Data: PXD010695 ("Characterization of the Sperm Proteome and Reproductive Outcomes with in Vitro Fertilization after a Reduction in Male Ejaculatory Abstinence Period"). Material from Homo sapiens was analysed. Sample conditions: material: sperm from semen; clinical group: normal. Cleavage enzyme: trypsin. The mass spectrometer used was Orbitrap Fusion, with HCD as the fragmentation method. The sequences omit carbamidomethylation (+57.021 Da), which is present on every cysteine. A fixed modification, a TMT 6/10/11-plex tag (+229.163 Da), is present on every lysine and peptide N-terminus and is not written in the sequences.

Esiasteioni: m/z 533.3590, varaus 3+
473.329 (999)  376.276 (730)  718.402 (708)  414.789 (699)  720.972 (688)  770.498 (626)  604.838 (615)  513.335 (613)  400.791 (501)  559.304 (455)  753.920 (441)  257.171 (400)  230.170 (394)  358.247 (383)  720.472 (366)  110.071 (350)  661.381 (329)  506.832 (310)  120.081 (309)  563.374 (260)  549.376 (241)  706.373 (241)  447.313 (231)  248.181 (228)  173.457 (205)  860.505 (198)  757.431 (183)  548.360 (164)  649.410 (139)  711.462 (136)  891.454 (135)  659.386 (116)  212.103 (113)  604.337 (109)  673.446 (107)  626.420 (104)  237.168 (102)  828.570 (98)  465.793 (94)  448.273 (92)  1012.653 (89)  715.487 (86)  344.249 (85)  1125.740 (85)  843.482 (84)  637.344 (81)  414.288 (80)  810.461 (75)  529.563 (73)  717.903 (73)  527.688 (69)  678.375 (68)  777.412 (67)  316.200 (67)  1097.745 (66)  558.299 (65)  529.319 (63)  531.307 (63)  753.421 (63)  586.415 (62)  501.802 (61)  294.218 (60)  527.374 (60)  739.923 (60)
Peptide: KQLPSIPK, 99%
Modified residues: only the fixed ones; Chemical formula: C66[13C]12H135N14[15N]3O17; Monoisotopic mass: 1597.0535 Da; Error: +1.0 ppm; Share of listed intensity explained: 35%; Bond coverage: 7 of 7; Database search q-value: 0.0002; Protein match: AKT-interacting protein (AKTIP, Q9H8T0); Taxon: Homo sapiens; Stretches of unproven order: none
Matched peaks:
tag ion	230.170
y2^2	237.168
b1^2	294.218
b2^2	358.247
y1	376.276
b3^2	414.789
y2	473.329
b5^2	506.832
precursor-NH3^3	527.688
b6^2	563.374
y3	586.415
y4	673.446
b2	715.487
y5	770.498
b3	828.570
b5	1012.653
a6	1097.745
b6	1125.740